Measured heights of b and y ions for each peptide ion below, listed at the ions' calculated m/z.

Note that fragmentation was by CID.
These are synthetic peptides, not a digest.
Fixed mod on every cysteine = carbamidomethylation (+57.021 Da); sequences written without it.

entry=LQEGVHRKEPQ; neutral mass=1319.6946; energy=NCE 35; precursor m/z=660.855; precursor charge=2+
242.150  6 (b2), 244.129  46 (y2), 371.193  4 (b3),
373.172  2 (y3), 397.717  3 (y6²⁺), 428.214  1 (b4),
474.772  4 (b8²⁺), 475.762  24 (y8²⁺), 501.267  5 (y4),
527.282  3 (b5), 539.294  30 (b9²⁺), 540.283  28 (y9²⁺),
587.820  25 (b10²⁺), 604.313  15 (y10²⁺), 664.341  1 (b6),
794.427  32 (y6), 820.442  11 (b7), 893.495  3 (y7),
948.537  34 (b8), 950.517  24 (y8), 1077.580  100 (b9),
1079.559  22 (y9)
END

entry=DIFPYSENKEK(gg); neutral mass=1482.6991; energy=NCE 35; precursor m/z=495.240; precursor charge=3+
229.118  8 (b2), 261.156  2 (y1), 376.187  3 (b3),
390.198  1 (y2), 554.767  18 (y8²⁺), 628.301  100 (y9²⁺),
684.843  1 (y10²⁺)
END

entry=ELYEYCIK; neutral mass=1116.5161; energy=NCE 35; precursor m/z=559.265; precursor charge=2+
243.134  8 (b2), 260.197  13 (y2), 406.197  3 (b3),
420.228  47 (y3), 438.202  94 (y6²⁺), 494.744  1 (y7²⁺),
535.240  4 (b4), 583.291  100 (y4), 698.303  2 (b5),
712.333  68 (y5), 858.334  2 (b6), 875.397  51 (y6),
971.418  8 (b7)
END

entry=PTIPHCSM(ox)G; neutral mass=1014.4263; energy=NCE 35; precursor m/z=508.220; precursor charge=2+
199.108  19 (b2), 223.075  5 (y2), 310.107  9 (y3),
312.192  11 (b3), 352.628  1 (y6²⁺), 353.671  3 (b6²⁺),
397.187  7 (b7²⁺), 409.245  7 (b4), 459.694  3 (y8²⁺),
470.137  69 (y4), 546.303  18 (b5), 607.196  11 (y5),
704.249  100 (y6), 706.334  15 (b6), 793.366  7 (b7),
817.333  30 (y7), 918.381  11 (y8)
END

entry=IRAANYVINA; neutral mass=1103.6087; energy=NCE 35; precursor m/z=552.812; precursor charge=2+
204.098  20 (y2), 270.192  2 (b2), 317.182  19 (y3),
345.190  1 (b6²⁺), 394.724  9 (b7²⁺), 412.267  2 (b4),
416.250  6 (y4), 451.266  14 (b8²⁺), 496.270  1 (y9²⁺),
508.288  50 (b9²⁺), 526.310  8 (b5), 579.314  3 (y5),
689.373  12 (b6), 693.357  2 (y6), 788.441  65 (b7),
835.431  2 (y8), 901.525  100 (b8)
END

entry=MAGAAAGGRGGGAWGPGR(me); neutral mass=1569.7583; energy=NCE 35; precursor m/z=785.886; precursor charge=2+
260.106  12 (b3), 331.143  10 (b4), 343.209  17 (y3),
372.185  1 (b9²⁺), 400.230  30 (y4), 402.181  11 (b5),
414.709  6 (y9²⁺), 429.206  4 (b11²⁺), 457.717  3 (b12²⁺),
473.218  9 (b6), 492.760  2 (y10²⁺), 493.235  3 (b13²⁺),
521.271  10 (y11²⁺), 530.239  4 (b7), 549.781  15 (y12²⁺),
585.300  17 (y13²⁺), 586.310  34 (y5), 587.261  16 (b8),
614.786  6 (b15²⁺), 620.818  18 (y14²⁺), 656.337  20 (y15²⁺),
657.347  18 (y6), 663.312  5 (b16²⁺), 684.848  29 (y16²⁺),
691.823  4 (b17²⁺), 714.368  16 (y7), 720.366  7 (y17²⁺),
743.362  51 (b9), 771.390  29 (y8), 800.383  4 (b10),
828.411  100 (y9), 857.405  9 (b11), 914.426  11 (b12),
984.512  4 (y10), 985.463  41 (b13), 1041.534  7 (y11),
1098.555  8 (y12), 1169.592  2 (y13), 1171.542  59 (b14),
1228.564  73 (b15), 1240.629  4 (y14), 1325.617  3 (b16),
1382.638  47 (b17)
END

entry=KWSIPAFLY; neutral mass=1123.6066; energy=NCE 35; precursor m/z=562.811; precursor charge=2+
182.081  30 (y1), 295.165  30 (y2), 315.182  2 (b2),
402.214  4 (b3), 415.732  23 (b7²⁺), 442.234  6 (y3),
472.274  100 (b8²⁺), 513.271  3 (y4), 515.298  100 (b4),
610.324  91 (y5), 612.350  3 (b5), 683.388  13 (b6),
723.408  2 (y6), 810.440  2 (y7), 830.456  75 (b7),
943.540  95 (b8)
END

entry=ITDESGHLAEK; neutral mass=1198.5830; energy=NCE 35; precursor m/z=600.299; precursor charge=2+
215.139  10 (b2), 276.155  6 (y2), 330.166  6 (b3),
347.193  18 (y3), 371.198  3 (y7²⁺), 427.206  10 (b8²⁺),
435.719  7 (y8²⁺), 459.209  6 (b4), 460.277  17 (y4),
493.233  60 (y9²⁺), 527.246  1 (b10²⁺), 543.757  100 (y10²⁺),
546.241  4 (b5), 654.357  30 (y6), 740.321  13 (b7),
741.389  55 (y7), 853.405  19 (b8), 870.432  23 (y8),
924.442  14 (b9), 985.458  74 (y9), 1053.485  19 (b10),
1086.506  16 (y10)
END